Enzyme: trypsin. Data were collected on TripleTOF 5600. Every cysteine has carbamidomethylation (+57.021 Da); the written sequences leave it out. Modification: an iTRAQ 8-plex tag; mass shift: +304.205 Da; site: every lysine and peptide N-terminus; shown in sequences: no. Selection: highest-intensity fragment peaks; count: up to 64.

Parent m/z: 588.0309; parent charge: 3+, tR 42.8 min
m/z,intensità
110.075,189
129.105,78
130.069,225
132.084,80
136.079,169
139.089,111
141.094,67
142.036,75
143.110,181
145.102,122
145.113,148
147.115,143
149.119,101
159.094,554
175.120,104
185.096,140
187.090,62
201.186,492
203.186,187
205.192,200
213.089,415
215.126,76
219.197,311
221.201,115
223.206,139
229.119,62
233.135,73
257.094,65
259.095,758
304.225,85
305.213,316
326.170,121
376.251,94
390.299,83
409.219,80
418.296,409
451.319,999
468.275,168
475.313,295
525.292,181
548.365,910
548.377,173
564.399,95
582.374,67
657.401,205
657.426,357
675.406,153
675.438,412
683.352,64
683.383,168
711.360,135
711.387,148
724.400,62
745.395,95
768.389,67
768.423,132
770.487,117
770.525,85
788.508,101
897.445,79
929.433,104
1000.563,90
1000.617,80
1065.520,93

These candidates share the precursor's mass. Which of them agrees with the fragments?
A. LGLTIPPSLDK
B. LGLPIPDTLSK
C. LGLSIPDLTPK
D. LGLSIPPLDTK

C = LGLSIPDLTPK. Matches among the b and y ions: 3 for A, 3 for B, 7 for C and 5 for D.

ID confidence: high, 99%
Fragment ions: 305.213 = whole tag; 326.170 = int. IPD; 390.299 = a1; 418.296 = b1; 451.319 = y1; 475.313 = b2; 548.365 = y2; 657.426 = b4-H2O; 675.438 = b4; 788.508 = b5; 1000.617 = b7